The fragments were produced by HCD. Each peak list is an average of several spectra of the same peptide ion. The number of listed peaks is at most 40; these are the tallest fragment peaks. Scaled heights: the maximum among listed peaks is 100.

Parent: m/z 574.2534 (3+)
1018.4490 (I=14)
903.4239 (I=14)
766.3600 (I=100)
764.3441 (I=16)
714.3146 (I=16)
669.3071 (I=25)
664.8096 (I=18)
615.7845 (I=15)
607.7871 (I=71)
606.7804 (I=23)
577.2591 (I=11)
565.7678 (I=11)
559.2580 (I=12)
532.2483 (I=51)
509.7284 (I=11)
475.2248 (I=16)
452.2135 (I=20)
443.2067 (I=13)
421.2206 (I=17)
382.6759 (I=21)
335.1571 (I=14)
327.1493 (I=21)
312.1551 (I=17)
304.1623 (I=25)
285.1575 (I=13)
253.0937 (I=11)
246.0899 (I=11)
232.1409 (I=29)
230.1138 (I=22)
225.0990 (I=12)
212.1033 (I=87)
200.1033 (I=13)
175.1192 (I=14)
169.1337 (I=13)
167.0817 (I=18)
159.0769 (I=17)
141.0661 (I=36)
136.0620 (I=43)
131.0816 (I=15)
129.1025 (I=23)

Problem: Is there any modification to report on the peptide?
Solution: Yes. Modification(s): oxidation on M4 and oxidation on N5.

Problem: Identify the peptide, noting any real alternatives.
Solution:
#1 GTAM(+15.99)N(+15.99)PVDHPHGGGEGR, probability 0.98

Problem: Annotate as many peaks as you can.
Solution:
ion	m/z
y1+	175.1192
y2+	232.1409
y5+	475.2248
y6+	532.2483
y7+	669.3071
y7++	335.1571
y8+	766.3600
y9+	903.4239
y9++	452.2135
y10+	1018.4490
y10++	509.7284
y11++	559.2580
y12++	607.7871
b2+	159.0769
b3+	230.1138
y9-H2O++	443.2067
b2-H2O+	141.0661
b3-H2O+	212.1033
a2+	131.0816
int DH-CO	225.0990
int DH	253.0937
int PVD	312.1551

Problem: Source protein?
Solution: Large ribosomal subunit protein uL2 (rplB, P60422), residues 222 to 238.

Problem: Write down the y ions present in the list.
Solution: y1, y2, y5, y6, y7, y8, y9, y10, y11 and y12.

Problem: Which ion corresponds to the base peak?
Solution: m/z 766.3600: y8+, the last 8 residues (PHGGGEGR), charge 1+.